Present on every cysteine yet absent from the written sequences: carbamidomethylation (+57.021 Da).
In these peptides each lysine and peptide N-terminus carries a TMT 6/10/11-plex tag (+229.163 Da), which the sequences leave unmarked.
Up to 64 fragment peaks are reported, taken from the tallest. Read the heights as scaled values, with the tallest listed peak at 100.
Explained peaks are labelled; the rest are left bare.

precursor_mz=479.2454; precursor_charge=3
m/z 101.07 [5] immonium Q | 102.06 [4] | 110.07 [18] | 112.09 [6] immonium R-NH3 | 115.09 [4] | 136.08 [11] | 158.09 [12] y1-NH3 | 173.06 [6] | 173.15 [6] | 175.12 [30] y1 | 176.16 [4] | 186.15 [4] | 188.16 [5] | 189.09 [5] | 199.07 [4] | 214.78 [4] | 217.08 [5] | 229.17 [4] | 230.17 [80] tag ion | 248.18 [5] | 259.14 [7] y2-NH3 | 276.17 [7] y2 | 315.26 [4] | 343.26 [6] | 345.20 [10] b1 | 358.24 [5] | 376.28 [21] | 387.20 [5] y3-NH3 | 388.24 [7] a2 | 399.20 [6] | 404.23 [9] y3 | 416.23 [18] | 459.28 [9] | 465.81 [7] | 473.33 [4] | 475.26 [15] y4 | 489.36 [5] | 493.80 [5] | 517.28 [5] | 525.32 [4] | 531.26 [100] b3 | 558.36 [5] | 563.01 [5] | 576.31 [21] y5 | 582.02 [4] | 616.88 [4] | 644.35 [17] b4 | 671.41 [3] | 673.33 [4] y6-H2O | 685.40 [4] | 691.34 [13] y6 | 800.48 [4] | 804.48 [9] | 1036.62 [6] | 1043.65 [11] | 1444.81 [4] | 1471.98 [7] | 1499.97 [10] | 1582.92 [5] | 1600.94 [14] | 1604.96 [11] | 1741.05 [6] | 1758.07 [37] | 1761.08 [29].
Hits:
1. DADLTDTAQTR - confident, 99%
Explained intensity: 49%; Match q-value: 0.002; Protein match: GDP-L-fucose synthase (GFUS, Q13630); Protein positions: 45-55; Precursor neutral mass: 1434.714 Da; Residues whose order the peaks leave open: A2-D3

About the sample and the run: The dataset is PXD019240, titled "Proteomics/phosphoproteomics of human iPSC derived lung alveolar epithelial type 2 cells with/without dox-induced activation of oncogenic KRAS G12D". Sample: Homo sapiens. Sample details: strain: iPSC line with NKX2-1 GFP and SFTPC tdTomato reporters; material: iPSC-derived alveolar epithelial type 2 cells; genotype: doxycycline-inducible KRAS G12D in AAVS1; extract: whole proteome; tmt mix: doxycycline vs vehicle. Digestion was done with trypsin. The instrument in this experiment was Q Exactive HF-X. The software merged each recognised isotope cluster into one peak at charge 1.